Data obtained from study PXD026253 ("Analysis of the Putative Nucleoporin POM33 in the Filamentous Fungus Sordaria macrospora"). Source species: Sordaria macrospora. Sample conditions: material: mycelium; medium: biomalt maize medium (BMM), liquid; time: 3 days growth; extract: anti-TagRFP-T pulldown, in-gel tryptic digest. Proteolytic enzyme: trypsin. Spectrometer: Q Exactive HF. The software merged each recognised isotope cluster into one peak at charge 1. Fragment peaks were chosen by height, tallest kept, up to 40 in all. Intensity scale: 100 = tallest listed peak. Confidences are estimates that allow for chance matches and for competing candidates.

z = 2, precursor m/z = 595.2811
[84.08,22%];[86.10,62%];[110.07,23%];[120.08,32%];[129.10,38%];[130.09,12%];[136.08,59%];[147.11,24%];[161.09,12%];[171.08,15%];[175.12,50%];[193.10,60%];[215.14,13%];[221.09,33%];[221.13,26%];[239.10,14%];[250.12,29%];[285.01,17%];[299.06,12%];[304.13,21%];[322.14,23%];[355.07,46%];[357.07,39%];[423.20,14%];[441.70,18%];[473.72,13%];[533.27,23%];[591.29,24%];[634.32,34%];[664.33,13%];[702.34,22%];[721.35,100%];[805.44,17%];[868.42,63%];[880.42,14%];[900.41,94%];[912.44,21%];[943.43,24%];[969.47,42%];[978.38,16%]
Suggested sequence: GYTFSTTAE[Carbamidomethyl]R (leaning)
Measured neutral mass: 1188.548 Da
What each peak is: 175.12: y1 | 533.27: y4 | 634.32: y5 | 721.35: y6 | 868.42: y7 | 969.47: y8 | 221.09: b2 | 322.14: b3 | 304.13: b3-H2O | 193.10: a2 | 120.08: F immonium | 136.08: Y immonium